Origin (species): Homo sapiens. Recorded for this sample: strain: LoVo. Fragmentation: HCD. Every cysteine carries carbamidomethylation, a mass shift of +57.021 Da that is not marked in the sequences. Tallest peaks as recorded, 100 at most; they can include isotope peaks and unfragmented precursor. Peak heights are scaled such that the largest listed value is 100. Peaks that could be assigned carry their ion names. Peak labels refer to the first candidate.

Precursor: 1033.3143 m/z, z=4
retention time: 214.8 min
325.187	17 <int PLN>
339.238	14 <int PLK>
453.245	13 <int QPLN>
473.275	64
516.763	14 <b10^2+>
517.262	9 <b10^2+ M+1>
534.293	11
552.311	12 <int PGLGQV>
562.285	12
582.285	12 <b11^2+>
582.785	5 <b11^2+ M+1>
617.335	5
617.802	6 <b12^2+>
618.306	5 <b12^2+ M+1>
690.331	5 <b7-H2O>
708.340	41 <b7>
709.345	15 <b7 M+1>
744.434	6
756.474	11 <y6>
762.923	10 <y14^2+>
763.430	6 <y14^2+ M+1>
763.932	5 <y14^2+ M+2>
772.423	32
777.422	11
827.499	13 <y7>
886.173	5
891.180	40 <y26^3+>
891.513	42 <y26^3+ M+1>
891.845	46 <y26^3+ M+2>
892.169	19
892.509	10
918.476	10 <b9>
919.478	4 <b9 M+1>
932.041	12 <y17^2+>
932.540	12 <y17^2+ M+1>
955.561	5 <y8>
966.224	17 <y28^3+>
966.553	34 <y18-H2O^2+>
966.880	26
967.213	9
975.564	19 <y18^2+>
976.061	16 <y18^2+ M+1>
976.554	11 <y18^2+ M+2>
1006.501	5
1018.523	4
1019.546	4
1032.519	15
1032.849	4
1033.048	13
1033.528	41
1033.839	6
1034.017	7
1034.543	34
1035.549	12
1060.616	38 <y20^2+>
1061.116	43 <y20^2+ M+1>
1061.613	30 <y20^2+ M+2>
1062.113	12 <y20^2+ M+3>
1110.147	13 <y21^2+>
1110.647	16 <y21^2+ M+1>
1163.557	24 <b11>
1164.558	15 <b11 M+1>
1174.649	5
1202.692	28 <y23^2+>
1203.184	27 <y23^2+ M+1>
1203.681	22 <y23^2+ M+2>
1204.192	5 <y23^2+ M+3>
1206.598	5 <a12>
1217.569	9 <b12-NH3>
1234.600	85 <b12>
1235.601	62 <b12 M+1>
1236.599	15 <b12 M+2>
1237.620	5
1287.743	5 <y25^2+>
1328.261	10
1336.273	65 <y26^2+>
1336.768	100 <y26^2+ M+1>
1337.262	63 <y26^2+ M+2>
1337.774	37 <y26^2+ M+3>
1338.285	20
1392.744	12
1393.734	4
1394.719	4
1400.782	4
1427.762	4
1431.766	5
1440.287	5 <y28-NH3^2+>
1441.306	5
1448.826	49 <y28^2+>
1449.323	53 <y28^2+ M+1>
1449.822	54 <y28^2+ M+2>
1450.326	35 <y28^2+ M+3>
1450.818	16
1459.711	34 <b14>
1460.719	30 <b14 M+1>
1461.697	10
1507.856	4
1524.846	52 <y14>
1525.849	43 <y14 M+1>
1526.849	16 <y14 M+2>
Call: SVAQHGQPLNMAPQPGLGQVGISPLKPGTVSQQALQNLLR (confidence 0.99)
Mods: none; Molecular formula: C180H301N55O54S; Precursor mass error: +1.5 ppm; Bond coverage: 16 of 39; Species: Homo sapiens; Neutral mass: 4129.228 Da